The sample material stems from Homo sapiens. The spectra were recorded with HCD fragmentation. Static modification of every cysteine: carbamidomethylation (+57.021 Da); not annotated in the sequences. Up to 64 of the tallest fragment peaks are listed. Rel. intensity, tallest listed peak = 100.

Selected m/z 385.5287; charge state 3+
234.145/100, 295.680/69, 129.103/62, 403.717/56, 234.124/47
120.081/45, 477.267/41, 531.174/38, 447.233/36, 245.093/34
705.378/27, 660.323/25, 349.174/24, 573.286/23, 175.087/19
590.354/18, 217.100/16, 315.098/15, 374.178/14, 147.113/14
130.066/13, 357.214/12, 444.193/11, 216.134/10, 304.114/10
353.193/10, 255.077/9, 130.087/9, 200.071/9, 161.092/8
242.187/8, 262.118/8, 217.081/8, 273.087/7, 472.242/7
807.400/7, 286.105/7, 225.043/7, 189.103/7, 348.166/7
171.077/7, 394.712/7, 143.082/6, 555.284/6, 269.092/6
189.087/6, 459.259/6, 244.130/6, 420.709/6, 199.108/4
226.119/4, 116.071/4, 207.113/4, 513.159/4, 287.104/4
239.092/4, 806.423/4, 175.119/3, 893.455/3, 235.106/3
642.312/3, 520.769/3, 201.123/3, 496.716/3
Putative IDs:
* NFSTDIKDSK	99%
Modifications: none | Elemental formula: C49H79N13O19 | Cleavages seen: 9 of 9 | From protein: Plastin-2 (LCP1, P13796) | Species: Homo sapiens
What each peak is:
147.113 → y_1
234.145 → y_2
349.174 → y_3
477.267 → y_4
590.354 → y_5
295.680 → y_5^2+
705.378 → y_6
353.193 → y_6^2+
806.423 → y_7
403.717 → y_7^2+
893.455 → y_8
447.233 → y_8^2+
520.769 → y_9^2+
262.118 → b_2
129.103 → y_1-H2O
130.087 → y_1-NH3
216.134 → y_2-H2O
459.259 → y_4-H2O
394.712 → y_7-H2O^2+
245.093 → b_2-NH3
234.124 → a_2
161.092 → ST-CO internal
171.077 → ST-H2O internal
189.087 → ST internal
207.113 → FS-CO internal
217.081 → TD internal
217.100 → FS-H2O internal
235.106 → FS internal
242.187 → IK internal
244.130 → KD internal
286.105 → STD-H2O internal
304.114 → STD internal
357.214 → DIK internal
472.242 → DIKD internal
120.081 → imm F